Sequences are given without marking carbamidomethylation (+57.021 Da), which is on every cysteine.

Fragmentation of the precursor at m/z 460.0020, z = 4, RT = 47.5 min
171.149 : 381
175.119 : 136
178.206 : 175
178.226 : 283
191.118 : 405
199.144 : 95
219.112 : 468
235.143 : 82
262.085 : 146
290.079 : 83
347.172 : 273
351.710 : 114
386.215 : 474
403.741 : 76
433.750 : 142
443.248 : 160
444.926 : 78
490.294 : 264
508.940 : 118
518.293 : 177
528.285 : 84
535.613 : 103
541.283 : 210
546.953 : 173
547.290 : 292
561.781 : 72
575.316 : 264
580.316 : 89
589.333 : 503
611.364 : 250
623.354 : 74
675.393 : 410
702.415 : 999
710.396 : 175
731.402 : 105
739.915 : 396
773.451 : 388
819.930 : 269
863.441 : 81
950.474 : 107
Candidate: VVCEQK(gg)LRPNIPNR, confident, 99%
Mods: a diglycine remnant of ubiquitin on K6; Elemental formula: C77H133N27O23S; Calculated mass: 1835.9788 Da; Mass error: +0.0 ppm; Matched intensity: 39%; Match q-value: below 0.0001; Protein: TGF-beta receptor type-1 (TGFBR1, P36897); Position in protein: 444-457
Ions assigned: a2 at 171.149 | y1 at 175.119 | b2 at 199.144 | y3 at 386.215 | y7++ at 433.750 | y8++ at 490.294 | y12+++ at 546.953 | y12+++ M+1 at 547.290 | y9++ at 611.364 | y10++ at 675.393 | y6 at 710.396 | y11-NH3++ at 731.402 | y11++ at 739.915 | y12++ at 819.930

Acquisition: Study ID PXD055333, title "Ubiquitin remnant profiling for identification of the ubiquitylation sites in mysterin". The sample was sourced from Homo sapiens. The sample: strain: HEK293T; material: cells; genotype: mysterin wild type overexpression; extract: K-ε-GG ubiquitin remnant peptide enrichment. The digest was prepared with trypsin. Fragmentation was carried out by HCD, with Orbitrap Fusion Lumos as the instrument.